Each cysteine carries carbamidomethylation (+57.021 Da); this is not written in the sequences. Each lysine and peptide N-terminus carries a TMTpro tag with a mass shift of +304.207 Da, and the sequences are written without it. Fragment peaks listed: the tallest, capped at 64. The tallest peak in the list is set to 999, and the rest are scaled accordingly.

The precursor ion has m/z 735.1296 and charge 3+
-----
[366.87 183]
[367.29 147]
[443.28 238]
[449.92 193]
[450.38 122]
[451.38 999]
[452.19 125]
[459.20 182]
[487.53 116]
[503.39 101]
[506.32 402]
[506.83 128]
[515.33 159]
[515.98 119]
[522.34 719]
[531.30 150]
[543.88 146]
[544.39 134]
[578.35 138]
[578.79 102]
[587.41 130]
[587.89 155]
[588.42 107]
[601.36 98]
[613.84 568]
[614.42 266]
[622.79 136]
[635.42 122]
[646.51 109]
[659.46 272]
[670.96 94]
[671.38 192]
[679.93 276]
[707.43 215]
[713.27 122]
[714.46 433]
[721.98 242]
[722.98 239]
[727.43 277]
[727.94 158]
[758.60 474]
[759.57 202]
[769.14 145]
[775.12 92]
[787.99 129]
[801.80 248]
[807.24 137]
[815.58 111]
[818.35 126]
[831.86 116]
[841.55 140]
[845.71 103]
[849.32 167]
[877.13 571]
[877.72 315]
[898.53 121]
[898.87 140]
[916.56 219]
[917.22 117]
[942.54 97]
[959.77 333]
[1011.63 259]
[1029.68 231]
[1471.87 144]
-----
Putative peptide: IIGAVGTLGSANLPLAK
Probability: 0.99
PTMs: only the fixed ones; Elemental formula: C88[13C]14H177N21[15N]4O27; Precursor error: +3.3 ppm; Matched intensity: 61%; Bond coverage: 14 of 16; Residues the ladder does not order: I1-I2, G3-A4
Marked peaks:
  451.38 y(1)+
  522.34 y(2)+
  635.42 y(3)+
  366.87 y(4)++
  845.71 y(5)+
  959.77 y(6)+
  531.30 b(2)+
  659.46 b(4)+
  758.60 b(5)+
  815.58 b(6)+
  916.56 b(7)+
  1029.68 b(8)+
  515.33 b(8)++
  543.88 b(9)++
  587.41 b(10)++
  679.93 b(12)++
  1471.87 b(13)+
  841.55 b(15)++
  877.13 b(16)++
  714.46 y(4)-H2O+
  898.53 b(7)-H2O+
  1011.63 b(8)-H2O+
  506.32 b(8)-H2O++
  578.35 b(10)-H2O++
  613.84 b(11)-H2O++
  670.96 b(12)-H2O++
  727.43 b(13)-H2O++
  503.39 a(2)+
  452.19 y(1)+ isotope
  759.57 b(5)+ isotope

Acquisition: organism=Macaca mulatta. Sample conditions: run type: fraction series; material: seminal fluid; mixed conditions: pre-THC, moderate THC, heavy THC and post-discontinuation samples plus pooled reference. Digestion: trypsin. Acquisition was done on Orbitrap Fusion. Expect fragment mass errors of up to 0.5 m/z.